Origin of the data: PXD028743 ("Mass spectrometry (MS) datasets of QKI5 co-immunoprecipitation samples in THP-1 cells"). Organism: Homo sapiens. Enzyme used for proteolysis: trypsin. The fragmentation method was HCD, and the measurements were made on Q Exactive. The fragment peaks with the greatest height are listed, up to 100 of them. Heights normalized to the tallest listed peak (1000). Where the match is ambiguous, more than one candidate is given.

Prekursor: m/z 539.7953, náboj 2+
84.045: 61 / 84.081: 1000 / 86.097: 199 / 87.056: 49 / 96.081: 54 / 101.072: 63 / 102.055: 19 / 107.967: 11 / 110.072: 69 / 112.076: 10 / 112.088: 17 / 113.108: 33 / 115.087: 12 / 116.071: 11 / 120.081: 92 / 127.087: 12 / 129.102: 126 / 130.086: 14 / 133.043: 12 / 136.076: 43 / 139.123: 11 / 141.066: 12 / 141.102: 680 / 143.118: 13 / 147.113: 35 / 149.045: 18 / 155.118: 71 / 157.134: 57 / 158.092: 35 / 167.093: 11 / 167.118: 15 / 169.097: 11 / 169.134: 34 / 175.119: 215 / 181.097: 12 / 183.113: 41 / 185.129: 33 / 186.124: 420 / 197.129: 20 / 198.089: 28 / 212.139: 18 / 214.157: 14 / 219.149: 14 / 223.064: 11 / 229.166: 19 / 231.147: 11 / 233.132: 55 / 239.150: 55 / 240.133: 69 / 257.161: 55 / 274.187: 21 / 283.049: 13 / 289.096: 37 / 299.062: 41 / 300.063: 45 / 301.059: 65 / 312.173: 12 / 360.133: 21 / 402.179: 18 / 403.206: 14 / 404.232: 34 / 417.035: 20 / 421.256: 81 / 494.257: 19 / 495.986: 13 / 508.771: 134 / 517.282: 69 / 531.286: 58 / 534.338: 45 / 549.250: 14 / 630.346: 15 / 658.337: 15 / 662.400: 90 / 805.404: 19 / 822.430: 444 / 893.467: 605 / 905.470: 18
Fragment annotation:
- y1+ +R, 175.119
- y2+ +V, 274.187
- y3+ +F, 421.256
- y4+ +I, 534.338
- y5+ +Q, 662.400
- y6+ +C(cam), 822.430
- y7+ +A, 893.467
- b2+ +K(cam)A, 257.161
- b5+ +C(cam)QI, 658.337
- b6+ +F, 805.404
- b6++, 403.206
- y1-NH3+, 158.092
- y3-NH3+, 404.232
- b2-H2O+, 239.150
- b2-NH3+, 240.133
- a2+, 229.166
- precursor-NH3++, 531.286
- int. AC(cam)Q, 360.133
- int. C(cam)QI, 402.179
- int. C(cam)QIF, 549.250
- imm Q-NH3, 84.045
- imm L/I, 86.097
- imm Q, 101.072
- imm R-NH3, 112.088
- imm F, 120.081
- imm C(cam), 133.043
Interpretation: K(cam)AC(cam)QIFVR (uncertain); or (cam)-KAC(cam)QIFVR (outside chance)
The peaks do not settle the modification site.
Source protein: Heterogeneous nuclear ribonucleoprotein M (HNRNPM, P52272)